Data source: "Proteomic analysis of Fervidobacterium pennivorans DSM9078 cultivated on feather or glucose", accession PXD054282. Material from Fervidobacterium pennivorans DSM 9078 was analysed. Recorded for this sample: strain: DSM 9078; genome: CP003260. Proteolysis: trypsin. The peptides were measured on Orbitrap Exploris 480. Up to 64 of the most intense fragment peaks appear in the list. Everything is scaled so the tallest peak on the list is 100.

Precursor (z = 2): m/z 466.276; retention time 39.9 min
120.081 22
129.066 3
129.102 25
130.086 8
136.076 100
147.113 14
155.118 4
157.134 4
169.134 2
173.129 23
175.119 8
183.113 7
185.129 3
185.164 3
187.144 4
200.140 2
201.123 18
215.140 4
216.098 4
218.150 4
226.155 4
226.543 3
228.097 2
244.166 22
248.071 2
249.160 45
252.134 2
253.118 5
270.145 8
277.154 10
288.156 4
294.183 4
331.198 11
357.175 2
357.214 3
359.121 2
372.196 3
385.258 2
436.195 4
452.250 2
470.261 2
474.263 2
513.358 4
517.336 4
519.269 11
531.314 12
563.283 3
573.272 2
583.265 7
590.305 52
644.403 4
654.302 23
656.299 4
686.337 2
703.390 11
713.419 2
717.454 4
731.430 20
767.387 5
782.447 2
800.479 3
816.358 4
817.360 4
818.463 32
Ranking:
#1 ISSISLSPK: almost certain
PTMs: none
Formula: C41H74N10O14
Monoisotopic mass: 930.5386 Da
Share of listed intensity explained: 35%
Cleavages seen: 7 of 8
Protein: Uncharacterized protein (Ferpe_0561, H9UB03)
Residues: 167-175
Organism: Fervidobacterium pennivorans
Order not shown by the fragments: S5-L6
Ion assignments:
* 147.113 = y1
* 244.166 = y2
* 331.198 = y3
* 531.314 = y5
* 644.403 = y6
* 731.430 = y7
* 818.463 = y8
* 201.123 = b2
* 288.156 = b3
* 129.102 = y1-H2O
* 130.086 = y1-NH3
* 226.155 = y2-H2O
* 713.419 = y7-H2O
* 357.214 = y7-H2O++
* 183.113 = b2-H2O
* 270.145 = b3-H2O
* 470.261 = b5-H2O
* 173.129 = a2
Likely co-fragmented peptide: YLAFNM[Oxidation]R [z=2] - y1 175.119, b2 277.154, y3 436.195, y4 583.265, y5 654.302, y6 767.387